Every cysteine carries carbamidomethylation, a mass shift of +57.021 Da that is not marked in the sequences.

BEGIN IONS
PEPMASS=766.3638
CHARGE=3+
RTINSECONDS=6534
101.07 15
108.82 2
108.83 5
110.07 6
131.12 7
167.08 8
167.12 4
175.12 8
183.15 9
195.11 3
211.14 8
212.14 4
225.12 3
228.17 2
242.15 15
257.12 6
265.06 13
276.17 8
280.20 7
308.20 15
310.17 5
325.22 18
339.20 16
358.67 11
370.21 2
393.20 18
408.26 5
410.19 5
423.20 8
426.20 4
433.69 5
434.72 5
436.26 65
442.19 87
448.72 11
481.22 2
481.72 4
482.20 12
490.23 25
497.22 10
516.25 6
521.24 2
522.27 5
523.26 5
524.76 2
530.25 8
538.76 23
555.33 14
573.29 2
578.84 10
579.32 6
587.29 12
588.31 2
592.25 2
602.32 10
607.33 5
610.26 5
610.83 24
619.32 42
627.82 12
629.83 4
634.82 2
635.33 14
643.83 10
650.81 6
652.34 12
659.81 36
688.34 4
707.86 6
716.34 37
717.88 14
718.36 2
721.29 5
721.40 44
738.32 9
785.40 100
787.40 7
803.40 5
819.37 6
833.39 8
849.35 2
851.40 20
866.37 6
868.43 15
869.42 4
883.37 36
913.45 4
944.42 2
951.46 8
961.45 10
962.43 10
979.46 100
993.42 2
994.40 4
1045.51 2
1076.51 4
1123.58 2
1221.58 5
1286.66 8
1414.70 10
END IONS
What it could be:
1. LQQQHSEQPPLQPS(+79.97)PVM(+15.99)TR (confidence 0.99)
Modifications: phosphorylation on S14 and oxidation on M17
Molecular formula: C94H154N29O34PS
Monoisotopic mass: 2296.0671 Da
Mass error: +1.1 ppm
Matched intensity: 74%
Bonds covered: 14 of 18
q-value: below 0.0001
Protein match: Torsin-1A-interacting protein 1 (TOR1AIP1, Q5JTV8)
Protein positions: 130-148
Order not shown by the fragments: L1-Q2, Q4-H5, S6-E7, P13-S14
Explained peaks: imm. Q = 101.07, imm. H = 110.07, internal PP-CO = 167.12, y1 = 175.12, internal PL-CO = 183.15, internal PP = 195.11, internal PL = 211.14, b2-NH3 = 225.12, b2 = 242.15, internal QQ = 257.12, internal PS(+79.97) = 265.06, y2 = 276.17, internal PPL = 308.20, y5 2+ = 310.17, internal PLQ = 339.20, b3 = 370.21, y7-H3PO4 2+ = 393.20, y7-CH4SO 2+ = 410.19, y3 = 423.20, b7 2+ = 426.20, internal QPPL = 436.26, y7 2+ = 442.19, b8-NH3 2+ = 481.72, internal QHSE = 482.20, b8 2+ = 490.23, y8-H2O 2+ = 497.22, y4 = 522.27, b9-NH3 2+ = 530.25, b9 2+ = 538.76, y5-CH4SO = 555.33, b10 2+ = 587.29, a5 = 607.33, y11-H3PO4 2+ = 610.83, y5 = 619.32, y11-CH4SO 2+ = 627.82, b11-H2O 2+ = 634.82, b5 = 635.33, b11 2+ = 643.83, y11-H2O 2+ = 650.81, y11 2+ = 659.81, y6-H3PO4 = 688.34, b12 2+ = 707.86, y7-H3PO4 = 785.40, b7-H2O = 833.39, b7 = 851.40, y7 = 883.37, y8-H3PO4 = 913.45, a8 = 951.46, b8-H2O = 961.45, b8-NH3 = 962.43, b8 = 979.46, y8-H2O = 993.42, y8-NH3 = 994.40, b9 = 1076.51, y10-H3PO4 = 1123.58, y10 = 1221.58, b11 = 1286.66, b12 = 1414.70

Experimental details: Origin (species): Homo sapiens. Cells lysed in guanidine HCl, trypsin digested, desalted on C18, phosphopeptides enriched by Fe3+-IMAC; nanoLC 3.5 h gradient on C18, Q Exactive Plus, data-dependent HCD, label-free. Conditions of this sample: health: multiple myeloma; strain: MM.1S; extract: phosphopeptide enrichment (Fe3+-IMAC). Enzyme used for proteolysis: trypsin. These are HCD spectra acquired on Q Exactive Plus.